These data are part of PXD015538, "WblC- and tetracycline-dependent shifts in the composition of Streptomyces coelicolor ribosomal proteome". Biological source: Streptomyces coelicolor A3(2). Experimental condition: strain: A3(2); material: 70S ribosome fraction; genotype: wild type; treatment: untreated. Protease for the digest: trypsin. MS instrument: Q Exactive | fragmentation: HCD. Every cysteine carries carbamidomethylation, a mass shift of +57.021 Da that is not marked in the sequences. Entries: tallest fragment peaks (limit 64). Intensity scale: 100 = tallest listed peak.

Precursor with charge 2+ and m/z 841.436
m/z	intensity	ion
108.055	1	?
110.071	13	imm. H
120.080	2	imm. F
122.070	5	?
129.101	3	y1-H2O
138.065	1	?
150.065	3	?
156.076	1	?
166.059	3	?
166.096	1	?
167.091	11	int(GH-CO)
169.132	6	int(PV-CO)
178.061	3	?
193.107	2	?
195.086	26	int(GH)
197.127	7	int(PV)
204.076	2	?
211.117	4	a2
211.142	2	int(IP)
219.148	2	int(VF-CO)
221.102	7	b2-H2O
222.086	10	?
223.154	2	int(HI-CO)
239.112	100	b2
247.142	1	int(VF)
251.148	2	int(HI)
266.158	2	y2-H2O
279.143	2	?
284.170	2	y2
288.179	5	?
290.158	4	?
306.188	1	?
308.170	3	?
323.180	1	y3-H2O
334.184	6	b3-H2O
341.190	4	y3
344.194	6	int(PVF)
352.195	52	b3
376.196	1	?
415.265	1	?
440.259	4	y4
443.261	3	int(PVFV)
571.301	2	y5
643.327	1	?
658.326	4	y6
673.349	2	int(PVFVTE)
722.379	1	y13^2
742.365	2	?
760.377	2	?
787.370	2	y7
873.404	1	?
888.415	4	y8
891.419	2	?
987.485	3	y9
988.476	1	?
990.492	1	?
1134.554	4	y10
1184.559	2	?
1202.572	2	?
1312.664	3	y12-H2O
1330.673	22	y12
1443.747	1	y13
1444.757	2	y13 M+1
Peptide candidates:
- THIPVFVTESMVGHK: secure
PTMs: none | Theoretical neutral mass: 1680.8658 Da | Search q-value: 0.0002 | Precursor neutral mass: 1680.857 Da | Residues whose order the peaks leave open: T1-H2, P4-V5, H14-K15